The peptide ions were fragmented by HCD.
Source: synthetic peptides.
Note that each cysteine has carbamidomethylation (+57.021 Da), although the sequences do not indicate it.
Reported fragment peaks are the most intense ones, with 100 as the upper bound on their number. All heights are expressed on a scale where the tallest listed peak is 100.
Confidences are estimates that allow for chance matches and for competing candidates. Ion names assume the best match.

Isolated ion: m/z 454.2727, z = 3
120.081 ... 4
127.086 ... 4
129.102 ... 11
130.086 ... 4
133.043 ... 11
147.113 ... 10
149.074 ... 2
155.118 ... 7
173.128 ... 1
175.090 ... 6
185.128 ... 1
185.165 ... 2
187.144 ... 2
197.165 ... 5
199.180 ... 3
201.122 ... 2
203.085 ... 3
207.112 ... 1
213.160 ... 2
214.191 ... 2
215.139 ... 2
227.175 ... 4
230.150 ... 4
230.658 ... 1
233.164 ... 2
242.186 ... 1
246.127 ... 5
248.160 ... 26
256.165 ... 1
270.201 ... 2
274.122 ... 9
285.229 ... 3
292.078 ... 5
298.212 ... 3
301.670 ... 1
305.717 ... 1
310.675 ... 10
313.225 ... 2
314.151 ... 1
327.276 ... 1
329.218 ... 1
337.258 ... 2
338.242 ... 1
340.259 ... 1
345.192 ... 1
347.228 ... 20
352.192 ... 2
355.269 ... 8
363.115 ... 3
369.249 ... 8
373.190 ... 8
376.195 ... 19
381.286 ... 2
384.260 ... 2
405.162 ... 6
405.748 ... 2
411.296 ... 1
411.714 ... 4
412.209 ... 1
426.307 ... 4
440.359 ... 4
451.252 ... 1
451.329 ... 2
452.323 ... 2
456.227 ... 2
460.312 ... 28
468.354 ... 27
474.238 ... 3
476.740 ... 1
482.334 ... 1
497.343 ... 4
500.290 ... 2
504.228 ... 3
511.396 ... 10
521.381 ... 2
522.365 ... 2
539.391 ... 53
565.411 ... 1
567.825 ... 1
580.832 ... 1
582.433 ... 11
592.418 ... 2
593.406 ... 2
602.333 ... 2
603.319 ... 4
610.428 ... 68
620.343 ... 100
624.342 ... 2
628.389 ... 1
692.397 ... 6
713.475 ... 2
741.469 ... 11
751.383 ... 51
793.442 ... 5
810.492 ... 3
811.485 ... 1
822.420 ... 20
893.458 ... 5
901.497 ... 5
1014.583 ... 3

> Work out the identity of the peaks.
y1 +K (147.11), y2 +T (248.16), y3 +V (347.23), y4 +L (460.31), y4^2 (230.66), y5 +C (620.34), y5^2 (310.68), y6 +M (751.38), y6^2 (376.20), y7 +A (822.42), y7^2 (411.71), y8 +A (893.46), b2 +KI (242.19), b3 +L (355.27), b4 +L (468.35), b5 +A (539.39), b5^2 (270.20), b6 +A (610.43), b6^2 (305.72), b7 +M (741.47), b8 +C (901.50), b8^2 (451.25), b9 +L (1014.58), y1-18 (129.10), y1-17 (130.09), y2-18 (230.15), y3-18 (329.22), y5-18 (602.33), y5-17 (603.32), y5-18^2 (301.67), b3-18 (337.26), b3-17 (338.24), b4-17 (451.33), b5-18 (521.38), b5-17 (522.37), b6-18 (592.42), b6-17 (593.41), a2 (214.19), a3 (327.28), a4 (440.36), a5 (511.40), a6 (582.43), a7 (713.48), internal-VT-28 (173.13), internal-AM-28 (175.09), internal-LA (185.13), internal-LV-28 (185.17), internal-IL-28 (199.18), internal-VT (201.12), internal-AM (203.09), internal-LV (213.16), internal-IL (227.18), internal-CL-28 (246.13), internal-LAA (256.17), internal-CL (274.12), internal-MC (292.08), internal-LLA (298.21), internal-ILL (340.26), internal-AMC (363.12), internal-LLAA (369.25), internal-CLV (373.19), internal-MCL (405.16), internal-ILLA (411.30), internal-CLVT (474.24), internal-MCLV (504.23), Imm-C(cam) (133.04)

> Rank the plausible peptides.
KILLAAMCLVTK
Reliability: 0.99